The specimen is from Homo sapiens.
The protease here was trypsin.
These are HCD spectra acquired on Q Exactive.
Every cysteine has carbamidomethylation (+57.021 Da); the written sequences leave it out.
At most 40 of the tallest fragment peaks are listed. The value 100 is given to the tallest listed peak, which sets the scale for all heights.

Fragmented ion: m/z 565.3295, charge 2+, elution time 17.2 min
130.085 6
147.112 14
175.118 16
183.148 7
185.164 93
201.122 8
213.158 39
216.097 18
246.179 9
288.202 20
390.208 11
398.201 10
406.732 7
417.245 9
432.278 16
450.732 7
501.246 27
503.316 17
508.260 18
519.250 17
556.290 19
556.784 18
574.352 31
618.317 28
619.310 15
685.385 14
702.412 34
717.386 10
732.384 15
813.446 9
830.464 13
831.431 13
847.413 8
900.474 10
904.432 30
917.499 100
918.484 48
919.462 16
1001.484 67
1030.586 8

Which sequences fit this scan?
{"VLSQQAASVVK": "confident"}

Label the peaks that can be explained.
  147.112 y1+
  246.179 y2+
  432.278 y4+
  503.316 y5+
  574.352 y6+
  702.412 y7+
  830.464 y8+
  917.499 y9+
  1030.586 y10+
  213.158 b2+
  130.085 y1-NH3+
  685.385 y7-NH3+
  813.446 y8-NH3+
  406.732 y8-H2O++
  900.474 y9-NH3+
  185.164 a2+
  201.122 internal LS
  216.097 internal SQ

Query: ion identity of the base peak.
What appears at m/z 917.499 is y9+, namely the last 9 residues (SQQAASVVK), charge 1+.